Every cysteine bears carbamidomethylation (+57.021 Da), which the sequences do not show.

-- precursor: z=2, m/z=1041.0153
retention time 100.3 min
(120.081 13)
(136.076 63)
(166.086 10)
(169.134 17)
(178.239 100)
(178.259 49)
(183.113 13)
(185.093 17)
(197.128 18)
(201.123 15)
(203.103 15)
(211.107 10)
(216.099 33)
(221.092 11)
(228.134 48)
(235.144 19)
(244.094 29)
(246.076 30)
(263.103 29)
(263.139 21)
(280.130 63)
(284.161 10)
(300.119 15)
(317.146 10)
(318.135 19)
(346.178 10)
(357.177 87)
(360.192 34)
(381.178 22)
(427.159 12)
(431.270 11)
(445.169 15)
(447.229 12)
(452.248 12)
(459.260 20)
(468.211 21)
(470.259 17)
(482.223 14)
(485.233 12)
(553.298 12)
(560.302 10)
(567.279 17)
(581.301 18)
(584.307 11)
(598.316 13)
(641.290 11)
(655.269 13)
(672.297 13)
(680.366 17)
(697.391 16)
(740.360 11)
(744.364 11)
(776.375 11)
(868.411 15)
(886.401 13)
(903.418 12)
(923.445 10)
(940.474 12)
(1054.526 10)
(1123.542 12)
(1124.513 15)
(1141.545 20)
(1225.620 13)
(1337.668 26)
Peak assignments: 166.09 is y1 | 280.13 is y2 | 381.18 is y3 | 482.22 is y4 | 581.30 is y5 | 744.36 is y6 | 228.13 is b2 | 357.18 is b3 | 470.26 is b4 | 598.32 is b6 | 697.39 is b7 | 940.47 is b9 | 1054.53 is b10 | 1141.55 is b11 | 1337.67 is b13 | 263.10 is y2-NH3 | 211.11 is b2-NH3 | 452.25 is b4-H2O | 680.37 is b7-NH3 | 923.45 is b9-NH3 | 1123.54 is b11-H2O | 1124.51 is b11-NH3 | 169.13 is int(PV-CO) | 183.11 is int(VT-H2O) | 185.09 is int(SP) | 197.13 is int(PV) | 201.12 is int(VT) | 203.10 is int(TT) | 216.10 is int(TN) | 235.14 is int(VY-CO) | 244.09 is int(NE) | 263.14 is int(VY) | 284.16 is int(SPV) | 317.15 is int(TTN) | 360.19 is int(PVY) | 445.17 is int(NENS) | 459.26 is int(PVYV) | 120.08 is imm F | 136.08 is imm Y
Ranking:
- LNEIGAVNENSPVYVTTNF	very high, 99%
Mods: none | Precursor error: +2.3 ppm | From protein: Corrinoid/iron-sulfur protein large subunit (acsC, Q07340) | Protein positions: 325-343 | Species: Moorella thermoacetica | Observed mass: 2080.016 Da | Peptide ends: one end was not made by the enzyme | Order not shown by the fragments: L1-N2, G5-A6, N8-E9, P12-V13

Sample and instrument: Sampled organism(s): Moorella thermoacetica ATCC 39073. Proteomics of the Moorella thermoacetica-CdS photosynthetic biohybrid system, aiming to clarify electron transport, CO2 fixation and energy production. Proteins extracted with 1% SDS and 8 M urea, sonicated, trypsin digested, C18 spin column cleanup; EASY-nano-LC 1200 coupled to Orbitrap Fusion Lumos, DDA, label-free. Experimental condition: strain: ATCC 39073. Proteins were cut into peptides with trypsin. For these measurements the instrument was Orbitrap Fusion Lumos and fragmentation was done by HCD.